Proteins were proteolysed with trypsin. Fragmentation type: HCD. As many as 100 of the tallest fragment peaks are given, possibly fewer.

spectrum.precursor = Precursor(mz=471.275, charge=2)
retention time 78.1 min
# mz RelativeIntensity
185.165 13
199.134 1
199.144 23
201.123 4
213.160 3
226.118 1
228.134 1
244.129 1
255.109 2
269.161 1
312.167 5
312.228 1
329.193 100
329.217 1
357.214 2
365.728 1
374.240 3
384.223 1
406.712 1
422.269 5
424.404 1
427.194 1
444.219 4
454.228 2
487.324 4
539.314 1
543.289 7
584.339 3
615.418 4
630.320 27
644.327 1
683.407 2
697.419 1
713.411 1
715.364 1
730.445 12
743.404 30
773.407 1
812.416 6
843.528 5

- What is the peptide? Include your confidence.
  VVISVDPGR
Confidence: high, 99%
Could also be: none close

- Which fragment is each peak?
  329.193  y3
444.219  y4
543.289  y5
630.320  y6
743.404  y7
199.144  b2
312.228  b3
312.167  y3-NH3
427.194  y4-NH3
201.123  int. IS
Looks chimeric with: VLDKLNIK, 2+, precursor 471.80. Ions: b2 213.160, y3 374.240, y4 487.324, y5 615.418, b6 683.407, y6 730.445, y7 843.528